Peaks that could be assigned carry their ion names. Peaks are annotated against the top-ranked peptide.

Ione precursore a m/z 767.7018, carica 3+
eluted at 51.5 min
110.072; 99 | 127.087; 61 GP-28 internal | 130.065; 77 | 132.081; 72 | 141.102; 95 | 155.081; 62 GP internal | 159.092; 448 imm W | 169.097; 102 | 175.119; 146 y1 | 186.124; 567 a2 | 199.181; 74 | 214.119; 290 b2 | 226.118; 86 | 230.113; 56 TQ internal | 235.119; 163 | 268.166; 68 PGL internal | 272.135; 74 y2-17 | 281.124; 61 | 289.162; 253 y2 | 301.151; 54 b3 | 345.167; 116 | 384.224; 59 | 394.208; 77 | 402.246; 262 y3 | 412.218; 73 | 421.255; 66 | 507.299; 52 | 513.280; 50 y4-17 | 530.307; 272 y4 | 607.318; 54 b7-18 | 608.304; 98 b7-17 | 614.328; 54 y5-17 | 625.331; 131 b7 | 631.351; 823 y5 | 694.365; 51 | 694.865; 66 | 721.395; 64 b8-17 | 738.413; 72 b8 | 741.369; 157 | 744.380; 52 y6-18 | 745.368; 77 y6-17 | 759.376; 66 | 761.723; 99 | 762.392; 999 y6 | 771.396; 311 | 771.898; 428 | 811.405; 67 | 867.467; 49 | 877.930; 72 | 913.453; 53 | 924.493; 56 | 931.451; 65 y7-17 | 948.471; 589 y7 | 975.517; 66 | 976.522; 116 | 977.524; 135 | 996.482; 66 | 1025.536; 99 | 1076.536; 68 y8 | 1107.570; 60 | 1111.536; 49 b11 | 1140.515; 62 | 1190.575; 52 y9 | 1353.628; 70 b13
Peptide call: NVSGPGLLEEDNQWMTQINR
Match confidence: 99%
Mods: none; Formula: C97H153N29O34S; Monoisotopic mass: 2300.0855 Da; Precursor error: -0.9 ppm; Matched intensity: 64%; Protein's organism: Homo sapiens; Observed mass: 2300.084 Da; Residues whose order the peaks leave open: N1-V2, G4-L7, E9-D11

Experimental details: This one is from Homo sapiens. Peptides were fragmented with HCD.